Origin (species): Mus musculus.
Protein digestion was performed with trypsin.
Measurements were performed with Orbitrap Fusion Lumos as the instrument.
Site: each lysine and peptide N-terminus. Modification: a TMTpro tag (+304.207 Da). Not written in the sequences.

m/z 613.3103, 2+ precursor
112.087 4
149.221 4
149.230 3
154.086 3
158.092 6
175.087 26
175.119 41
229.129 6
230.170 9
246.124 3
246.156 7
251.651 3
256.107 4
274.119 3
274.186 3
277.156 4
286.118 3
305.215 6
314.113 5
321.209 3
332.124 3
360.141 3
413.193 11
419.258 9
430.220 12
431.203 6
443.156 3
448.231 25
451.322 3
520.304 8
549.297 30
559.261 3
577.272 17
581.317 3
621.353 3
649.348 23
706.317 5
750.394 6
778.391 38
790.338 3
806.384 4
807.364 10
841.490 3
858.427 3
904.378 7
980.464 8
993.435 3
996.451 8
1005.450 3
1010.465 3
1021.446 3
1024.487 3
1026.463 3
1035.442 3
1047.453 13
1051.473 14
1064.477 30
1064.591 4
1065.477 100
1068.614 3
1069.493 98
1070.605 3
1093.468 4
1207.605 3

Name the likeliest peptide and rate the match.
NTEEW[Oxidation]AR
Confidence in the match: very likely

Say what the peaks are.
112.087 [imm(R-NH3)], 158.092 [y1-NH3], 175.119 [y1], 229.129 [y2-NH3], 246.156 [y2], 305.215 [whole tag], 360.141 [int. TEE], 419.258 [b1], 430.220 [y3-H2O], 431.203 [y3-NH3], 448.231 [y3], 520.304 [b2], 559.261 [y4-H2O], 577.272 [y4], 621.353 [a3], 649.348 [b3], 706.317 [y5], 750.394 [a4], 778.391 [b4], 790.338 [y6-NH3], 807.364 [y6], 980.464 [b5]

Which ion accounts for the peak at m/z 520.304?
That's b2 at m/z 520.304, in other words the first 2 residues (NT), charge 1+.

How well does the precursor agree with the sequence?
The error is +0.1 ppm, given a calculated m/z of 613.3103.

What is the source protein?
Lactotransferrin (Ltf, P08071), residues 574 to 580.